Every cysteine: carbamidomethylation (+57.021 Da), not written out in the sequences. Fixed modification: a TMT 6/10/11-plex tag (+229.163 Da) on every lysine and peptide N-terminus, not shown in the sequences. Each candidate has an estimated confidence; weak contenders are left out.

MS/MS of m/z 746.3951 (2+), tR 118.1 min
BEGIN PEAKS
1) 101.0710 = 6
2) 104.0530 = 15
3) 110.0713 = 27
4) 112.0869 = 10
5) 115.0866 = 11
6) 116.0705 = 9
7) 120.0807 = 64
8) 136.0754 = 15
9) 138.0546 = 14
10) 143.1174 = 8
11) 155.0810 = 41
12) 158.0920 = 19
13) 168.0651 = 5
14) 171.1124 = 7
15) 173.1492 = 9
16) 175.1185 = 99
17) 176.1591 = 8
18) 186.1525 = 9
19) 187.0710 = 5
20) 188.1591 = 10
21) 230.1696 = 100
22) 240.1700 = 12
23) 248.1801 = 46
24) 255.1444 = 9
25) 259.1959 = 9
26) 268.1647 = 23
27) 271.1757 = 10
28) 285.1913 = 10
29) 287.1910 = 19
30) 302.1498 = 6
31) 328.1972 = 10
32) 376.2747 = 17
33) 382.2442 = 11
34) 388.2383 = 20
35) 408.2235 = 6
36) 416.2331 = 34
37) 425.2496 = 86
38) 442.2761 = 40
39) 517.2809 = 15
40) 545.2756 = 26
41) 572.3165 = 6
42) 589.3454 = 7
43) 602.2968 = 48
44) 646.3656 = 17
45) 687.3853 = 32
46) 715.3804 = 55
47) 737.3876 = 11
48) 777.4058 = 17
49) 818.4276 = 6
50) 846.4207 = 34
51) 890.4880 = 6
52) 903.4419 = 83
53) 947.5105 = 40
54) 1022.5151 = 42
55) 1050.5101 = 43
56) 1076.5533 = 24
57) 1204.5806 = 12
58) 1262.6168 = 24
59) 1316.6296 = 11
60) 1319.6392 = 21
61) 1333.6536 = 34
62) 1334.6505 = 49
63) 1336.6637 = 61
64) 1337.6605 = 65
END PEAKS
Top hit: GEEGIMGFPGIR
Posterior probability: 99%
PTMs: only the fixed ones; Molecular formula: C63[13C]4H107N16[15N]O19S; Precursor error: +0.1 ppm; Cleavages seen: 10 of 11
Peak assignments:
y1: 175.1185
y4: 442.2761
y5: 589.3454
y6: 646.3656
y7: 777.4058
y8: 890.4880
y9: 947.5105
y10: 1076.5533
b1: 287.1910
b2: 416.2331
b3: 545.2756
b4: 602.2968
b5: 715.3804
b6: 846.4207
b7: 903.4419
b8: 1050.5101
b10: 1204.5806
y1-NH3: 158.0920
y2-NH3: 271.1757
y3-NH3: 328.1972
y4-NH3: 425.2496
y5-NH3: 572.3165
a1: 259.1959
a2: 388.2383
a3: 517.2809
a5: 687.3853
a6: 818.4276
a8: 1022.5151
prec-H2O^2: 737.3876
internal GI-CO: 143.1174
internal PG: 155.0810
internal GI: 171.1124
internal EG: 187.0710
internal PGI: 268.1647
internal GIM: 302.1498
Imm-M: 104.0530
Imm-R-NH3: 112.0869
Imm-F: 120.0807
intact tag: 230.1696

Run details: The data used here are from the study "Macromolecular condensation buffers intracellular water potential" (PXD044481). The sample comes from Mus musculus. Sample details: material: primary lung fibroblasts; tmt channels: control, hypoosmotic, hyperosmotic, low temperature, high temperature (duplicates) mixed in one run. For digestion, trypsin was used. Precursors were fragmented using HCD; instrument: Q Exactive.